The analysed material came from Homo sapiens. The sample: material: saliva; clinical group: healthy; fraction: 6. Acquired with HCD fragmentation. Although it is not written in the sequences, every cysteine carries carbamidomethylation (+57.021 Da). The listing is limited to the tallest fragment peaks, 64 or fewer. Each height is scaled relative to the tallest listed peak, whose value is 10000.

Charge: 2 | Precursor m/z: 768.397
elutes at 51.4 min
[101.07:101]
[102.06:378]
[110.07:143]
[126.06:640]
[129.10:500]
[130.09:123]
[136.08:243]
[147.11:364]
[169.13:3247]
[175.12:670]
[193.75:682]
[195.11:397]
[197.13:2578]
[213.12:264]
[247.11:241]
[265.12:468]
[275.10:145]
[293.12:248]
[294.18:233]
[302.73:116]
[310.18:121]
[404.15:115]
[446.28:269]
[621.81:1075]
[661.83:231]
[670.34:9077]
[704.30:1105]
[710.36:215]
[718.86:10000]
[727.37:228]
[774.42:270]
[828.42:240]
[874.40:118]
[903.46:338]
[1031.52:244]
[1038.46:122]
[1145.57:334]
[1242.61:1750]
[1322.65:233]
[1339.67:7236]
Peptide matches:
  VPPPNQEAQEAVTR (0.99)
Protein: Plectin (PLEC, Q15149)
Residues whose order the peaks leave open: A8-E10, A11-T13
Fragment matches: 718.86 y13²⁺; 670.34 y12²⁺; 1339.67 y12; 169.13 a2; 197.13 b2; 1242.61 y11; 621.81 y11²⁺; 175.12 y1; 195.11 int(PP); 102.06 immonium E; 903.46 y8; 1145.57 y10; 774.42 y7; 446.28 y4; 1031.52 y9; 294.18 b3; 1322.65 y12-NH3; 661.83 y12-NH3²⁺; 710.36 y13-NH3²⁺; 101.07 immonium Q